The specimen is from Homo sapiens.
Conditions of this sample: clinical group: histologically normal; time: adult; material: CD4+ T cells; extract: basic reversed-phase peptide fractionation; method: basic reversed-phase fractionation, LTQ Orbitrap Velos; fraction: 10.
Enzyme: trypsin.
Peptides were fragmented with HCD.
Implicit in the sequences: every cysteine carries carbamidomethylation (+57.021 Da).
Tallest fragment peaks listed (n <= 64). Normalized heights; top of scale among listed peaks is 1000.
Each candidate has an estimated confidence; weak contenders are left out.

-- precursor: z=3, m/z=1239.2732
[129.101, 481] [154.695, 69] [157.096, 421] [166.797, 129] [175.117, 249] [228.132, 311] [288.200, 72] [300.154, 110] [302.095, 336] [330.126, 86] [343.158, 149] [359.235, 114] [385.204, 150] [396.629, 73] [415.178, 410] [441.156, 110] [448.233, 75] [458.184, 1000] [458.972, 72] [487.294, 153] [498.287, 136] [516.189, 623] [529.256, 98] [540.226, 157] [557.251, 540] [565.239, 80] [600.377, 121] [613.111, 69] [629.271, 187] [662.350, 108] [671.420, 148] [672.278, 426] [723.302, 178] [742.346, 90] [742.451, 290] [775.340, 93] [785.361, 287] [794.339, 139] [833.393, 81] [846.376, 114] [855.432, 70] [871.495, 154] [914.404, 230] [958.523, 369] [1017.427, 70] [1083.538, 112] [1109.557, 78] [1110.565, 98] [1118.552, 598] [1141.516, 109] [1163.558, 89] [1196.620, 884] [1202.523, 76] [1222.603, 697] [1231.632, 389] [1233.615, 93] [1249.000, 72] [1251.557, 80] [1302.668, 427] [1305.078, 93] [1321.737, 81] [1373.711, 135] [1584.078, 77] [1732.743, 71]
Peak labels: 458.184: b4; 1118.552: y10; 557.251: b5; 129.101: a1; 1302.668: y12; 672.278: b6; 157.096: b1; 1231.632: y11; 958.523: y9; 302.095: int ADD; 228.132: b2; 742.451: y7; 785.361: b7; 175.117: y1; 914.404: b8; 871.495: y8; 487.294: y4; 385.204: int EAAL; 343.158: b3; 671.420: y6; 1373.711: y13; 600.377: y5; 359.235: y3; 300.154: int ADL; 1141.516: b10; 529.256: a5; 1163.558: y33^3+; 330.126: int DDV; 288.200: y2
Likeliest peptide: (+43.01)-LADDVDLEQVANETHGHVGADLAALCSEAALQAIR
ID confidence: high
PTMs: carbamylation on the N-terminus
Precursor error: +1.9 ppm
Share of listed intensity explained: 59%
Bond coverage: 22 of 34
Species: Homo sapiens
Precursor neutral mass: 3714.798 Da
Order not fixed by the main ion series: Q9-V10, A11-L22